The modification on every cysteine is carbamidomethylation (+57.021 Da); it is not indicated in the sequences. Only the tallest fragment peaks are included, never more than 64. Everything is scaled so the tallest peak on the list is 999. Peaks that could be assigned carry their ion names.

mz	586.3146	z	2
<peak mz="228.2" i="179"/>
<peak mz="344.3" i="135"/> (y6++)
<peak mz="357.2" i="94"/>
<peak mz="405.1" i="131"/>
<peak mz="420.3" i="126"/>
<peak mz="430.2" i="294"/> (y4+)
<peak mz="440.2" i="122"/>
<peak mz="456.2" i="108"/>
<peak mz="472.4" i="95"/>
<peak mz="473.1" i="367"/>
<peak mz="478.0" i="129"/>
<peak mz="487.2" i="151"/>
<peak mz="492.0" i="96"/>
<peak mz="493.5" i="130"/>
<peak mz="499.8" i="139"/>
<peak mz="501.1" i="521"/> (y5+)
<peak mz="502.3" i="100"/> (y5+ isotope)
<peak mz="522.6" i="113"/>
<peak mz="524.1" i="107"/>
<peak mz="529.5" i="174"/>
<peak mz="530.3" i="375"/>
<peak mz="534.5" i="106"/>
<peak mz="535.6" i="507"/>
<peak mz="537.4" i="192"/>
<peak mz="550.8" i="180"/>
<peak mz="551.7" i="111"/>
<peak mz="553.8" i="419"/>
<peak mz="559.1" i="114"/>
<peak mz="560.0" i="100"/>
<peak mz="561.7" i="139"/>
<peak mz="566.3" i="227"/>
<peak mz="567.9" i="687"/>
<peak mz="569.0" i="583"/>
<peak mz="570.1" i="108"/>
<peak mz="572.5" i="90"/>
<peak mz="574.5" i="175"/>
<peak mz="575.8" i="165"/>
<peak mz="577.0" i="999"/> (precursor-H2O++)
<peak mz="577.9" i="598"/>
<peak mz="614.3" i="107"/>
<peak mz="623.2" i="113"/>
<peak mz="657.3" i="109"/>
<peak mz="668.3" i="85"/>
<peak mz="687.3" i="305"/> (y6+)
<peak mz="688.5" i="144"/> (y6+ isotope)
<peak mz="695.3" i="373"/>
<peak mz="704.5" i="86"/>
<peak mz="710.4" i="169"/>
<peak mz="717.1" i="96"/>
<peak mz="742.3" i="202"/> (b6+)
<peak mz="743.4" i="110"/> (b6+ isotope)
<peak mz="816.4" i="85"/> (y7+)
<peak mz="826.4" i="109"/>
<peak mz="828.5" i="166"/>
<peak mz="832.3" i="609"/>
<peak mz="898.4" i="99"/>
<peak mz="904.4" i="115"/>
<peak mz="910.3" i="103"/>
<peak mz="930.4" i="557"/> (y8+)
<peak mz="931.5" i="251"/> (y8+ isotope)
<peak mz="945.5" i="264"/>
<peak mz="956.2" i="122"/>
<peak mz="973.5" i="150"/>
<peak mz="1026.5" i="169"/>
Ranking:
1. LKNEWAPASR | confident
Formula: C52H82N16O15
Calculated monoisotopic mass: 1170.6146 Da
Cleavages seen: 5 of 9
Protein: N-acyl-aliphatic-L-amino acid amidohydrolase (KP509_15G005100, A0A8T2T0R0)
Organism: Ceratopteris richardii
Precursor neutral mass: 1170.615 Da

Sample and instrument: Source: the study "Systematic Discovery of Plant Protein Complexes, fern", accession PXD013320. The sample under study is from Ceratopteris richardii. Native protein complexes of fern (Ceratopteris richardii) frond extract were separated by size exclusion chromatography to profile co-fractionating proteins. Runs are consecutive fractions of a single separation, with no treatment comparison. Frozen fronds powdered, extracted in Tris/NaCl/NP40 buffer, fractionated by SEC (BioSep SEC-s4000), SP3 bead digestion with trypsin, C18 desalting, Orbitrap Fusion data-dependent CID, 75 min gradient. Recorded for this sample: run type: fraction series; material: frond extract; extract: native extract, size exclusion chromatography. The proteins underwent trypsin digestion. The instrument was Orbitrap Fusion. Low-resolution MS/MS; allow 0.5 m/z on fragment masses.